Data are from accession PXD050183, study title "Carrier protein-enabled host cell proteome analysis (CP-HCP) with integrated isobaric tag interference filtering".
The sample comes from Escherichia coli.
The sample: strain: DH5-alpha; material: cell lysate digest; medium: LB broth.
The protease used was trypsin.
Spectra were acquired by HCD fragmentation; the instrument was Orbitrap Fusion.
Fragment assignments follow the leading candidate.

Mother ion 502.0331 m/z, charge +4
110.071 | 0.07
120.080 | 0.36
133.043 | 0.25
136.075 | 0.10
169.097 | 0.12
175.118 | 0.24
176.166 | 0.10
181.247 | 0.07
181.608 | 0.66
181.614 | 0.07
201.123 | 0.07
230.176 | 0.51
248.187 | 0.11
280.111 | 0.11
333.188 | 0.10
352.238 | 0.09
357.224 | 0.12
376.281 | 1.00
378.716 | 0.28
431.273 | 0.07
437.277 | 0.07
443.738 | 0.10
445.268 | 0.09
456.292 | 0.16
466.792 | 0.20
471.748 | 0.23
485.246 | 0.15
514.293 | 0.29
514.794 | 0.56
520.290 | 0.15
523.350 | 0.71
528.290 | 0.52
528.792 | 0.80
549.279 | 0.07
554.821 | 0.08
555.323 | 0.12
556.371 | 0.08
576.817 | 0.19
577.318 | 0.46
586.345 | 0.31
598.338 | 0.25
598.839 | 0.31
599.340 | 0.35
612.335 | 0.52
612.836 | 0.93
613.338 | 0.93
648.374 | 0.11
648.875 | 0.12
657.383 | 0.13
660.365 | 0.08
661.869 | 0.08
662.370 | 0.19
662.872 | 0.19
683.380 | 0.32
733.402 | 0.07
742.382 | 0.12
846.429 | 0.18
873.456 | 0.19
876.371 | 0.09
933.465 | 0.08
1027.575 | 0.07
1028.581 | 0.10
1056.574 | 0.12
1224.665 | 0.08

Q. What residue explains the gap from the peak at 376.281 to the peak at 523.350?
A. The spacing comes out at 147.069. That corresponds to phenylalanine (F), residue mass 147.068.

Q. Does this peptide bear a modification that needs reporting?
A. Yes, the following: a TMT 6/10/11-plex tag on the N-terminus, carbamidomethylation on C12 and a TMT 6/10/11-plex tag on K14.

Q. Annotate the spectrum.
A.
376.28 y1
523.35 y2
683.38 y3
378.72 b5++
471.75 b7++
528.29 b8++
576.82 b9++
612.34 b10++
661.87 b11++
120.08 imm. F
133.04 imm. C(cam)

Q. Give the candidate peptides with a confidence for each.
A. (tmt)-TGRPDEGIPAVC(cam)FK(tmt)
Estimated confidence: 0.99

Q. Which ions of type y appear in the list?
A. y1, y2 and y3.

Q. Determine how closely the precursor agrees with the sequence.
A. Referenced to the computed m/z of 502.0290, the error is +8.2 ppm.